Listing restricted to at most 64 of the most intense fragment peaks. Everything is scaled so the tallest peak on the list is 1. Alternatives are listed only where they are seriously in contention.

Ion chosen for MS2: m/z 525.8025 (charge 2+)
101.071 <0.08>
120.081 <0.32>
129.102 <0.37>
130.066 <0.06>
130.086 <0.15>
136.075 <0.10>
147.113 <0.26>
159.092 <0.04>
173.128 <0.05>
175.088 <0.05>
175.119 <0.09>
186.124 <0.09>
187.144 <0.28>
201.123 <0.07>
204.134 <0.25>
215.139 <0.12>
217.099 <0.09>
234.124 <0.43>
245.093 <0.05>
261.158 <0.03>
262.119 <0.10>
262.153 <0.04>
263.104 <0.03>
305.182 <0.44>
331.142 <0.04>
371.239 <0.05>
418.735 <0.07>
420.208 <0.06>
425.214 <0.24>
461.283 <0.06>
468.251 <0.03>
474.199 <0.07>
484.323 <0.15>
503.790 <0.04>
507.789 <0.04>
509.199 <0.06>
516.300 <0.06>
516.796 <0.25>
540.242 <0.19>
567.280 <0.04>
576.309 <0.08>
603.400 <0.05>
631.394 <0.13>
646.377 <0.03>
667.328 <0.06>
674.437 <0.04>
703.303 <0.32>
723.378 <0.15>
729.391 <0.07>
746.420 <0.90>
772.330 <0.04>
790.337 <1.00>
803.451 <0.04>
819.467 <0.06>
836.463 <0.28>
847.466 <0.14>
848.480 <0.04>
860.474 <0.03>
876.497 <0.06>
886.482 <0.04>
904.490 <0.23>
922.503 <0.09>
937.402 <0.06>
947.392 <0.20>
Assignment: RTILFDTGK, very high
Molecular formula: C47H79N13O14
Calculated mass: 1049.5869 Da
Share of listed intensity explained: 44%
Bonds covered: 6 of 8
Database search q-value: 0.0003
Organism: Cellulophaga lytica
Precursor neutral mass: 1049.590 Da
Termini: one end was not made by the enzyme
Fragment matches:
* 120.081 = F immonium
* 129.102 = y1-H2O
* 130.086 = y1-NH3
* 147.113 = y1
* 186.124 = y2-H2O
* 204.134 = y2
* 305.182 = y3
* 371.239 = b3
* 420.208 = y4
* 484.323 = b4
* 516.796 = parent-H2O^2
* 567.280 = y5
* 603.400 = a5
* 631.394 = b5
* 729.391 = b6-NH3
* 746.420 = b6
* 847.466 = b7
* 876.497 = a8
* 886.482 = b8-H2O
* 904.490 = b8

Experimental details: The study covers Cellulophaga lytica and Pseudosulfitobacter pseudonitzschiae. The sample: material: cells from agar colonies; medium: RMAR agar (1.2% agar). The digestion used trypsin. Instrument = Orbitrap Exploris 480; fragmentation = HCD.